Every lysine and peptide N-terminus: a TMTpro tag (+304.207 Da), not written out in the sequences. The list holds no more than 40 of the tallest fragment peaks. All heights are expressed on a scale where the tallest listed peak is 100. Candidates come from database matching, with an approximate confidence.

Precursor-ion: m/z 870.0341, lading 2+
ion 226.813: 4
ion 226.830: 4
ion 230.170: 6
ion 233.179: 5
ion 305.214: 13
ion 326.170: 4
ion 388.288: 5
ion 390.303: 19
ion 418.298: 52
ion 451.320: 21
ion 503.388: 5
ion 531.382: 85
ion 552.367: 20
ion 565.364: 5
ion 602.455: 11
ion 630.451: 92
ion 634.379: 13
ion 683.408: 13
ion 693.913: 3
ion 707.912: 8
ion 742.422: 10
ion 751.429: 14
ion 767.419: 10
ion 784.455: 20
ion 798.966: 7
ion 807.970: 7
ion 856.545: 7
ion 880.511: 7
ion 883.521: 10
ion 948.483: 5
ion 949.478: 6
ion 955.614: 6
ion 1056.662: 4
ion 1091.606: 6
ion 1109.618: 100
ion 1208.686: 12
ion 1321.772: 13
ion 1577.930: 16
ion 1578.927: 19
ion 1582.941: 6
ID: ILVPEVTMTK [99%]
Calculated monoisotopic mass: 1738.0560 Da; Error: -1.3 ppm; Share of listed intensity explained: 76%; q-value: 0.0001; From protein: PLD phosphodiesterase domain-containing protein (Bd1257, Q6MNJ6); Location: 384-393; Protein's organism: Bdellovibrio bacteriovorus; Neutral mass: 1738.054 Da
Annotation:
- y7, 1109.618
- b3, 630.451
- b2, 531.382
- b1, 418.298
- y1, 451.320
- y2, 552.367
- y4, 784.455
- a1, 390.303
- whole tag, 305.214
- y9, 1321.772
- y3, 683.408
- y8, 1208.686
- a3, 602.455
- y5, 883.521
- b5, 856.545
- b6, 955.614
- y7-H2O, 1091.606
- a2, 503.388
- internal VPE, 326.170
- b7, 1056.662

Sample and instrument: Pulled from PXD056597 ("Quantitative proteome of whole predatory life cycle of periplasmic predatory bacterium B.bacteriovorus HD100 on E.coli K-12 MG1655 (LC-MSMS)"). Sample: Bdellovibrio bacteriovorus HD100. Conditions of this sample: strain: HD100 and K-12 MG1655; material: cell pellet; genotype: wild type; medium: Ca/HEPES buffer. Protein cleavage by trypsin. The spectra were recorded on Orbitrap Fusion Lumos.